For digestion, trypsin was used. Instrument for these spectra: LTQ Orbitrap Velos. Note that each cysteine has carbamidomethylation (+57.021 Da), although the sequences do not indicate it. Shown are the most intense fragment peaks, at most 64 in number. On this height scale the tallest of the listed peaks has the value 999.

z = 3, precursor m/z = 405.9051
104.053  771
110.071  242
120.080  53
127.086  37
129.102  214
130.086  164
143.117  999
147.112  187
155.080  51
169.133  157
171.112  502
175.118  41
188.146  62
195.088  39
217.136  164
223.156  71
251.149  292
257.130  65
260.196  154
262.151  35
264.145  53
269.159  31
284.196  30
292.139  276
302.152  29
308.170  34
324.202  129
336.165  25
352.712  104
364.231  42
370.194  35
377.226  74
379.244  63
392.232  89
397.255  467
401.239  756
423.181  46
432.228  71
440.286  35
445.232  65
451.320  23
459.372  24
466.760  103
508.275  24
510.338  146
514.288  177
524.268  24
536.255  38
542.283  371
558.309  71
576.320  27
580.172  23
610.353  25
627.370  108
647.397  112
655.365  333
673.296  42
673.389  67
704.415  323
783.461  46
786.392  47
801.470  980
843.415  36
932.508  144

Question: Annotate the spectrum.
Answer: y1 +K 147.112, y2 +L 260.196, y3 +H 397.255, y4 +I 510.338, y5 +H 647.397, y5++ 324.202, y6 +G 704.415, y6++ 352.712, y7 +P 801.470, y7++ 401.239, y8 +M 932.508, y8++ 466.760, b2 +IG 171.112, b3 +I 284.196, y1-H2O 129.102, y1-NH3 130.086, y3-H2O 379.244, a2 143.117, int. PG-CO 127.086, int. PG 155.080, int. GH 195.088, int. HI-CO 223.156, int. HI 251.149, int. PGH 292.139, int. GIM 302.152, int. GHI 308.170, int. IHL 364.231, int. MPGH 423.181, int. GHIH 445.232, int. PGHIH 542.283, int. PGHIHL 655.365, M immonium 104.053, H immonium 110.071

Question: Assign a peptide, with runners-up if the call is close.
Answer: IGIMPGHIHLK
Conf.: 99%

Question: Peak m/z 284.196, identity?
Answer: The ion b3 accounts for m/z 284.196: the first 3 residues (IGI), charge 1+.

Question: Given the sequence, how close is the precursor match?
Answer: The error is -1.9 ppm, given a calculated m/z of 405.9059.

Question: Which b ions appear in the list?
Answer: b2 and b3.

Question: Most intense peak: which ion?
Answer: The ion observed at m/z 143.117 is a2. It represents the first 2 residues (IG), charge 1+, minus CO.